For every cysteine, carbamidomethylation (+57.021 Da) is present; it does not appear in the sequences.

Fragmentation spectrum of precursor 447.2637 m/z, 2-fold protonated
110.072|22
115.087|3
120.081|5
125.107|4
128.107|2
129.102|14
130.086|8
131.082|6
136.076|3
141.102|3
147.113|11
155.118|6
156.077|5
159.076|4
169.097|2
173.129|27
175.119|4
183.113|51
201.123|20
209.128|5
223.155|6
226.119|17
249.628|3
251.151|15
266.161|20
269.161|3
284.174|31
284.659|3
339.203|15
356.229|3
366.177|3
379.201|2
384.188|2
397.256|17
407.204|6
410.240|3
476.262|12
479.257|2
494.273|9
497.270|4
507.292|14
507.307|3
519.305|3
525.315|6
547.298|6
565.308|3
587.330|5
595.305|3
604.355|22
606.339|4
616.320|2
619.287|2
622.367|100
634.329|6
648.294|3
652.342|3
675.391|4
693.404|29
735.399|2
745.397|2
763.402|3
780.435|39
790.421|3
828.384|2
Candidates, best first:
1. LSAPQLHK, near certain
Explained intensity: 76%
Bond coverage: 7 of 7
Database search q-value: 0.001
Protein's organism: Spodoptera frugiperda
Precursor neutral mass: 892.513 Da
Peak identities: imm(H) 110.072 | y1-H2O 129.102 | y1-NH3 130.086 | int(SA-CO) 131.082 | int(AP-CO) 141.102 | y1 147.113 | int(SA) 159.076 | int(AP) 169.097 | a2 173.129 | b2-H2O 183.113 | b2 201.123 | int(LH-CO) 223.155 | int(PQ) 226.119 | int(LH) 251.151 | y2-H2O 266.161 | y2 284.174 | int(PQL) 339.203 | int(SAPQ) 384.188 | y3 397.256 | int(APQL) 410.240 | int(PQLH) 476.262 | b5-H2O 479.257 | b5 497.270 | y4-H2O 507.307 | y4 525.315 | y5 622.367 | y6 693.404 | y7-NH3 763.402 | y7 780.435

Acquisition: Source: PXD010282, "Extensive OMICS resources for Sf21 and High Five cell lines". The study covers Spodoptera frugiperda and Trichoplusia ni. Sample conditions: strain: Sf21; material: cells; extract: tryptic peptides, high pH reversed-phase prefractionated; method: MaxQuant Andromeda peak list, HCD FTMS. Cleaved with trypsin. Charge deconvolution was applied to those fragments whose charge was readable.